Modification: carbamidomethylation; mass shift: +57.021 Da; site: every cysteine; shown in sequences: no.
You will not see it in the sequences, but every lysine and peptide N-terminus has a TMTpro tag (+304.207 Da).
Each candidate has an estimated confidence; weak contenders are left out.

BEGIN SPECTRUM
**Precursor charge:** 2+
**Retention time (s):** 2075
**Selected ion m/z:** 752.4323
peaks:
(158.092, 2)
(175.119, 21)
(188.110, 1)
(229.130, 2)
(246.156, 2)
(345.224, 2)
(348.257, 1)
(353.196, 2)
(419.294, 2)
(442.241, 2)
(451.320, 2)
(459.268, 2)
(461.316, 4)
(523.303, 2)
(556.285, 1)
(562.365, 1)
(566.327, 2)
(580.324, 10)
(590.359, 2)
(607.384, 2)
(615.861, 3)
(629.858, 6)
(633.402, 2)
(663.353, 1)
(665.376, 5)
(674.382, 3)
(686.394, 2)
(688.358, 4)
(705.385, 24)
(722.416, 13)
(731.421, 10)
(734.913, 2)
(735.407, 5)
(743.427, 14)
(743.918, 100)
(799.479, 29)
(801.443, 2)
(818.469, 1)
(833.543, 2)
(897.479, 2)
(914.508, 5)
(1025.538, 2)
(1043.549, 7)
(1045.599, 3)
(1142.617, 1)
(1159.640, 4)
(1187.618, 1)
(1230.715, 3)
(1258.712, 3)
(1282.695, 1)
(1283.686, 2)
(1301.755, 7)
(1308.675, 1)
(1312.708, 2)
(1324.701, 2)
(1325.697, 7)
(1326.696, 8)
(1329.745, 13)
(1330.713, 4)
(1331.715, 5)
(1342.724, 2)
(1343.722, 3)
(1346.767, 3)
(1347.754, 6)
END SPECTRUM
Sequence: REDLLNNVAR, probability 99%
Calculated monoisotopic mass: 1502.8490 Da
Mass error: +0.7 ppm
Bonds covered: 8 of 9
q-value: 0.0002
Taxon: Mus musculus
Observed mass: 1502.850 Da
Order not shown by the fragments: L5-N6
Peaks accounted for: 175.119 [y1] | 246.156 [y2] | 345.224 [y3] | 459.268 [y4] | 686.394 [y6] | 799.479 [y7] | 914.508 [y8] | 1043.549 [y9] | 461.316 [b1] | 590.359 [b2] | 705.385 [b3] | 818.469 [b4] | 1045.599 [b6] | 523.303 [b6(2+)] | 1159.640 [b7] | 580.324 [b7(2+)] | 1258.712 [b8] | 629.858 [b8(2+)] | 1329.745 [b9] | 665.376 [b9(2+)] | 158.092 [y1-NH3] | 229.130 [y2-NH3] | 442.241 [y4-NH3] | 556.285 [y5-NH3] | 897.479 [y8-NH3] | 1025.538 [y9-H2O] | 688.358 [b3-NH3] | 801.443 [b4-NH3] | 1142.617 [b7-NH3] | 1312.708 [b9-NH3] | 562.365 [a2] | 1230.715 [a8] | 1301.755 [a9] | 743.427 [precursor-H2O(2+)] | 743.918 [precursor-NH3(2+)]

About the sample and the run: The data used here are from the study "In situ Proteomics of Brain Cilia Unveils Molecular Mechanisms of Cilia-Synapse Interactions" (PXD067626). This one is from Mus musculus. Sample details: extract: streptavidin-enriched biotinylated proteins; fraction: fraction 5. The proteins underwent trypsin digestion. Acquired with HCD fragmentation.